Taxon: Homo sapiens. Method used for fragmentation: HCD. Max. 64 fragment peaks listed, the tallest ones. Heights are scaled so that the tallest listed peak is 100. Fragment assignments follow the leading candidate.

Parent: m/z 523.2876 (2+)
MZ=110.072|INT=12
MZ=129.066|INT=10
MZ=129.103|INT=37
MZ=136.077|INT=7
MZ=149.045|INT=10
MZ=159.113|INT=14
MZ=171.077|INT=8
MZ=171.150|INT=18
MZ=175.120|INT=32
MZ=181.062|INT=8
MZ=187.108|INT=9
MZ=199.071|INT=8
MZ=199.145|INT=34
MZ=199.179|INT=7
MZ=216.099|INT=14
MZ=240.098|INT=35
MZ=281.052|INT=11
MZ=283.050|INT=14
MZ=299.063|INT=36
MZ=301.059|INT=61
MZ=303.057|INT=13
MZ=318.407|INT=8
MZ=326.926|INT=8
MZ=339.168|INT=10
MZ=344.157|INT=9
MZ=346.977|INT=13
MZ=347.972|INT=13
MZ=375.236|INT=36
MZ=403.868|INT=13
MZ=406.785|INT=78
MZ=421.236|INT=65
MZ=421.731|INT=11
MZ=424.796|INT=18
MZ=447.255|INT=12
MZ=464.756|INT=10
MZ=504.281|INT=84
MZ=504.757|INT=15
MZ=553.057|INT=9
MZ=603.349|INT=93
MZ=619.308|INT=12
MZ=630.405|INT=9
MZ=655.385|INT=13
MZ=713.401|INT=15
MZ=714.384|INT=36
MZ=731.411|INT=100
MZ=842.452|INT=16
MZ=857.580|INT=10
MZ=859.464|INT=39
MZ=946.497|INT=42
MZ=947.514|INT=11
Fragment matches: y6 at 731.411, y5 at 603.349, y4 at 504.281, y7-H2O^2 at 421.236, y8 at 946.497, y7 at 859.464, y3 at 375.236, y6-NH3 at 714.384, y1 at 175.120, y7-NH3 at 842.452, y6-H2O at 713.401, SQ internal at 216.099, a2 at 159.113, SQQ internal at 344.157, b2 at 187.108
Assignment: VSQQVESLR - 99%
Matched intensity: 50% | Backbone bonds with an ion: 7 of 8 | Protein: Small RNA 2'-O-methyltransferase (HENMT1, Q5T8I9) | Location: 275-283 | Organism: Homo sapiens | Neutral mass: 1044.561 Da | Order taken from the database: S7-L8